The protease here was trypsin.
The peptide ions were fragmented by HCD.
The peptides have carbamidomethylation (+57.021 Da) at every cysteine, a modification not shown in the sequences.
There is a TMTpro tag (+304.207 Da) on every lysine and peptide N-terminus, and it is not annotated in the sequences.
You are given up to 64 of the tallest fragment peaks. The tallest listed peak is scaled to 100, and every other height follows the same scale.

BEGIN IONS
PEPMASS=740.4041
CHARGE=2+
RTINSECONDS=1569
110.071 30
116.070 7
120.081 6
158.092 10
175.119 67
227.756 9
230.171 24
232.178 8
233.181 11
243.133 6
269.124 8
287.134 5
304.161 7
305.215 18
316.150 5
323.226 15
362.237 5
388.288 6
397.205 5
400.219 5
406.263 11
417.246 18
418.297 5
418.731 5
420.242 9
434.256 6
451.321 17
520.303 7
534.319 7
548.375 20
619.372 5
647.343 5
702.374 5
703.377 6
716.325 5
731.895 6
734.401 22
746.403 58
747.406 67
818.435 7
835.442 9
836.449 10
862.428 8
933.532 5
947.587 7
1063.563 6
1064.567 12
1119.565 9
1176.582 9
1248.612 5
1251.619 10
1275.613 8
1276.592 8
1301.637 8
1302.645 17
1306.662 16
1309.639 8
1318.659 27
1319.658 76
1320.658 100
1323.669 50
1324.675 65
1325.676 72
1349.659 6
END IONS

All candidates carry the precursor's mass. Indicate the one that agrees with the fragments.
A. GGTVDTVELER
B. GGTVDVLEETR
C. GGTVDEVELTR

Answer: A (GGTVDTVELER). How many b and y ions match? 10 for A, 7 for B and 6 for C.

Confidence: 99%
Identified fragments:
y1: 175.119
y2: 304.161
y3: 417.246
y6: 746.403
b1: 362.237
b3: 520.303
b4: 619.372
b5: 734.401
b6: 835.442
b8: 1063.563
y1-NH3: 158.092
y2-NH3: 287.134
y3-NH3: 400.219
parent-NH3++: 731.895
int. TVD: 316.150
intact tag: 305.215